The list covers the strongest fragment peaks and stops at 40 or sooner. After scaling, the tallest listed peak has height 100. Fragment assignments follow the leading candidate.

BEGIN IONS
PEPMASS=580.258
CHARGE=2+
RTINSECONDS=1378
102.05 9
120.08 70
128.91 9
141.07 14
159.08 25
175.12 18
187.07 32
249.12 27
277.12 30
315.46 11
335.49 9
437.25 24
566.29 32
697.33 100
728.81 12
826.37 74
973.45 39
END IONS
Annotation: y1 +R at 175.12, y3 +YV at 437.25, y4 +E at 566.29, y5 +M at 697.33, y6 +E at 826.37, y7 +F at 973.45, b2 +GE at 187.07, a2 at 159.08, internal EF-CO at 249.12, internal EF at 277.12, Imm-E at 102.05, Imm-F at 120.08
Plausible peptides: {"GEFEMEYVR": 0.99}
PTMs: none
Molecular formula: C51H74N12O17S
Theoretical neutral mass: 1158.5016 Da
Explained intensity: 90%
Backbone bonds with an ion: 6 of 8
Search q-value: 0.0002
Precursor neutral mass: 1158.501 Da

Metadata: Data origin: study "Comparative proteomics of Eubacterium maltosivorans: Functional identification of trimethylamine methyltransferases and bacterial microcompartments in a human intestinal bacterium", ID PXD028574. The sample material stems from Eubacterium maltosivorans. Protease used: trypsin. Note that the data were acquired on Orbitrap Exploris 480 with HCD fragmentation.